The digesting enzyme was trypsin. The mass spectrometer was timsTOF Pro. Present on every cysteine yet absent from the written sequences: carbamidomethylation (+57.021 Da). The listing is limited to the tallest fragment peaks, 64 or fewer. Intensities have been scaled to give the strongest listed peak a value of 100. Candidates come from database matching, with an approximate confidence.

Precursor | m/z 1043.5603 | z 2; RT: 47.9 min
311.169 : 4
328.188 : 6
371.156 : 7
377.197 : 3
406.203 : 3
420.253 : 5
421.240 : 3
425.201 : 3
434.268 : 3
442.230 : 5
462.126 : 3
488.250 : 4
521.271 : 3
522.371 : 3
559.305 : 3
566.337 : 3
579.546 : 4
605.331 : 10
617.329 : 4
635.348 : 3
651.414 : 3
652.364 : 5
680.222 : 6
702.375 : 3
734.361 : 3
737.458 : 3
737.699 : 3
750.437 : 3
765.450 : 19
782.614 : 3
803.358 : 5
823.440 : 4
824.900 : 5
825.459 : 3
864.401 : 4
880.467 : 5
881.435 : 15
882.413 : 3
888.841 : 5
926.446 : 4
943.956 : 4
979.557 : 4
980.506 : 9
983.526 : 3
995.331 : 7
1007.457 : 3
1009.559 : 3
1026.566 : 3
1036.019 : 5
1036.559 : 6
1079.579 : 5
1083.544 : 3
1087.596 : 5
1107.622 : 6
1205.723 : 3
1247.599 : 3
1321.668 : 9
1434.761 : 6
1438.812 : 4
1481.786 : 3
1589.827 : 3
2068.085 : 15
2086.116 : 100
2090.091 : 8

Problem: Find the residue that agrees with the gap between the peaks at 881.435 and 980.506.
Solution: The observed gap, 99.071, agrees with the residue mass of valine (V), 99.068.

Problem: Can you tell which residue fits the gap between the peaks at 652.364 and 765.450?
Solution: That is a gap of 113.086, so it matches leucine or isoleucine (L/I) (residue mass 113.084).

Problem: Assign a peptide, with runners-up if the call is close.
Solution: VVENPIINQVVFEGNSSLK
Confidence: 99%

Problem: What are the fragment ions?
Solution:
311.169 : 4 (unassigned)
328.188 : 6 (b3+)
371.156 : 7 (unassigned)
377.197 : 3 (unassigned)
406.203 : 3 (unassigned)
420.253 : 5 (unassigned)
421.240 : 3 (unassigned)
425.201 : 3 (b4-NH3+)
434.268 : 3 (y4+)
442.230 : 5 (b4+)
462.126 : 3 (unassigned)
488.250 : 4 (unassigned)
521.271 : 3 (b5-H2O+)
522.371 : 3 (unassigned)
559.305 : 3 (unassigned)
566.337 : 3 (unassigned)
579.546 : 4 (unassigned)
605.331 : 10 (y6+)
617.329 : 4 (unassigned)
635.348 : 3 (b6-NH3+)
651.414 : 3 (unassigned)
652.364 : 5 (b6+)
680.222 : 6 (unassigned)
702.375 : 3 (unassigned)
734.361 : 3 (y7+)
737.458 : 3 (a7+)
737.699 : 3 (unassigned)
750.437 : 3 (unassigned)
765.450 : 19 (b7+)
782.614 : 3 (unassigned)
803.358 : 5 (unassigned)
823.440 : 4 (unassigned)
824.900 : 5 (unassigned)
825.459 : 3 (unassigned)
864.401 : 4 (y8-NH3+)
880.467 : 5 (unassigned)
881.435 : 15 (y8+)
882.413 : 3 (unassigned)
888.841 : 5 (unassigned)
926.446 : 4 (unassigned)
943.956 : 4 (unassigned)
979.557 : 4 (unassigned)
980.506 : 9 (y9+)
983.526 : 3 (unassigned)
995.331 : 7 (unassigned)
1007.457 : 3 (unassigned)
1009.559 : 3 (unassigned)
1026.566 : 3 (unassigned)
1036.019 : 5 (unassigned)
1036.559 : 6 (unassigned)
1079.579 : 5 (y10+)
1083.544 : 3 (unassigned)
1087.596 : 5 (unassigned)
1107.622 : 6 (unassigned)
1205.723 : 3 (unassigned)
1247.599 : 3 (unassigned)
1321.668 : 9 (y12+)
1434.761 : 6 (y13+)
1438.812 : 4 (unassigned)
1481.786 : 3 (b13+)
1589.827 : 3 (unassigned)
2068.085 : 15 (unassigned)
2086.116 : 100 (parent+)
2090.091 : 8 (unassigned)

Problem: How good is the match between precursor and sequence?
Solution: Computed m/z 1043.5626, giving -2.2 ppm error.